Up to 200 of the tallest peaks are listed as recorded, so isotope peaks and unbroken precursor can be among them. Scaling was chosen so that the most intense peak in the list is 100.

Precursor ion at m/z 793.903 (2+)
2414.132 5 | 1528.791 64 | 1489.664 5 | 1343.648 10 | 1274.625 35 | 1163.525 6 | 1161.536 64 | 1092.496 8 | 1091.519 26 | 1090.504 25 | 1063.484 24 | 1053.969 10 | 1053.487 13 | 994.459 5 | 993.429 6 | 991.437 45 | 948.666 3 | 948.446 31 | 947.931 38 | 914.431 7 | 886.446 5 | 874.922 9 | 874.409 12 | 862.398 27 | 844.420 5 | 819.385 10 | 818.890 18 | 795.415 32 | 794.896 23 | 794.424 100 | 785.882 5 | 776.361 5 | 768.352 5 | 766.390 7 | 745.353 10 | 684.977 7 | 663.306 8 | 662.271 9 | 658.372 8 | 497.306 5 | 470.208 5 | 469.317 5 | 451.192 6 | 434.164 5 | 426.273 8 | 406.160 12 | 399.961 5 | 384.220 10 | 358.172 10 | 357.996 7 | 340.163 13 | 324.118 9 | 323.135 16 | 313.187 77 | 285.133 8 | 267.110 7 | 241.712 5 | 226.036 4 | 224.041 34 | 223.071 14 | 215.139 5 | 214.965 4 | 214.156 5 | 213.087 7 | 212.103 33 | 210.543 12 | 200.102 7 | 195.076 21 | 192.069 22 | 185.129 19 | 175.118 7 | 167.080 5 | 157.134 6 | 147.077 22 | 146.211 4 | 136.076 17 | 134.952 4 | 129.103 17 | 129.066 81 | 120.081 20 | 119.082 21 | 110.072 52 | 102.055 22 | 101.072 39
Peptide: LAQLAVESIREEGGD - 0.99
Modifications: none; Chemical formula: C66H111N19O26; Monoisotopic mass: 1585.7948 Da; Precursor neutral mass: 1585.791 Da; Order not shown by the fragments: L1-A2, S8-I9, R10-D15
Explained peaks:
imm. Q	101.072
imm. E	102.055
a(2)+	157.134
b(2)+	185.129
b(3)+	313.187
b(4)+	426.273
a(5)+	469.317
b(5)+	497.306
y(6)+	662.271
y(8)+	862.398
y(9)+	991.437
y(10)+	1090.504
y(11)+	1161.536
y(12)+	1274.625

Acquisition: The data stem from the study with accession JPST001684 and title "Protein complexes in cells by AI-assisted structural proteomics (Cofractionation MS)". The material is from Bacillus subtilis subsp. subtilis str. 168. Recorded for this sample: strain: 168. The protease used was trypsin. Acquired on Q Exactive.